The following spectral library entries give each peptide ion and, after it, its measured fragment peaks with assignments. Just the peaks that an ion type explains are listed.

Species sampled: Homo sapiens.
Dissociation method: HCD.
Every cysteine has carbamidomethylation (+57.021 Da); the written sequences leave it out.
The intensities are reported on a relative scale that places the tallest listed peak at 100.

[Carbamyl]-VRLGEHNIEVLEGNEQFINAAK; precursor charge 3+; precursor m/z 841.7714
101.071; 1.92 "immonium Q"
110.071; 2.94 "immonium H"
120.081; 2.45 "immonium F"
129.103; 2.18 "y1-H2O"
130.086; 2.04 "y1-NH3"
147.113; 3.27 "y1"
218.150; 3.36 "y2"
289.188; 4.41 "y3"
301.115; 2.71 "int. EGN"
403.230; 11.71 "y4"
516.314; 4.98 "y5"
537.771; 7.04 "b9-NH3++"
546.282; 100.00 "b9++"
595.817; 47.34 "b10++"
652.359; 17.18 "b11++"
663.382; 7.28 "y6"
716.881; 15.17 "b12++"
745.391; 4.23 "b13++"
774.414; 2.31 "y7-NH3"
791.445; 3.54 "y7"
802.416; 4.22 "b14++"
836.100; 5.33 "prec-NH3+++"
866.937; 4.71 "b15++"
920.486; 4.44 "y8"
930.967; 4.53 "b16++"
1034.527; 3.85 "y9"
1074.526; 4.59 "b9-NH3"
1091.550; 25.83 "b9"
1190.633; 4.59 "b10"
1202.576; 2.15 "y11-H2O"
1220.589; 15.60 "y11"
1333.672; 8.08 "y12"
1432.745; 3.99 "b12"
Certainty: confident, 99%

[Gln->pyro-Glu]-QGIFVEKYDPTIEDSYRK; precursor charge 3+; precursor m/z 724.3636
102.055; 3.01 "immonium E"
120.081; 100.00 "immonium F"
129.103; 18.98 "y1-H2O"
136.076; 8.89 "immonium Y"
147.113; 2.60 "y1"
171.114; 10.06 "int. GI"
181.098; 7.86 "int. PT-H2O"
199.109; 9.41 "int. PT"
215.140; 2.97 "int. TI"
219.150; 6.53 "int. FV-CO"
229.119; 2.17 "int. VE"
240.135; 10.99 "int. EK-H2O"
243.136; 1.93 "int. IE"
247.144; 3.05 "int. FV"
254.151; 10.77 "a3"
258.146; 4.03 "int. EK"
261.161; 2.03 "int. IF"
282.147; 5.07 "b3"
376.189; 2.97 "int. FVE"
401.220; 18.40 "a4"
407.195; 6.40 "int. KYD"
421.209; 3.81 "int. EKY"
429.215; 31.88 "b4"
466.281; 3.70 "y3"
500.290; 10.55 "a5"
520.280; 2.41 "int. VEKY"
528.284; 11.91 "b5"
536.238; 11.70 "int. EKYD"
553.312; 17.11 "y4"
657.326; 3.75 "b6"
668.340; 32.01 "y5"
779.373; 6.55 "y6-H2O"
780.355; 1.90 "y6-NH3"
797.383; 63.18 "y6"
910.469; 28.64 "y7"
948.487; 5.97 "b8"
1011.515; 9.77 "y8"
1045.498; 1.79 "b9-H2O"
1063.514; 41.94 "b9"
1090.554; 2.48 "y9-H2O"
1108.569; 16.64 "y9"
1223.604; 3.44 "y10"
1243.602; 10.96 "b11-H2O"
1261.616; 10.57 "b11"
Certainty: confident, 99%

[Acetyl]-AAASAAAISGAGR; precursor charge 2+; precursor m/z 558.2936
86.097; 100.00 "immonium L/I"
158.092; 4.94 "y1-NH3"
159.076; 4.81 "int. AS"
175.119; 14.82 "y1"
185.092; 51.17 "b2"
212.103; 9.70 "int. AAS-H2O"
228.134; 7.20 "a3"
230.114; 5.98 "int. AAS"
232.140; 4.50 "y2"
256.128; 28.54 "b3"
325.150; 30.20 "b4-H2O"
343.161; 6.48 "b4"
360.199; 19.79 "y4"
396.187; 24.30 "b5-H2O"
414.195; 10.19 "b5"
447.230; 25.76 "y5"
485.237; 16.42 "b6"
556.272; 5.47 "b7"
560.318; 20.98 "y6"
631.351; 19.53 "y7"
702.389; 20.79 "y8"
773.428; 9.61 "y9"
860.457; 12.87 "y10"
Certainty: confident, 99%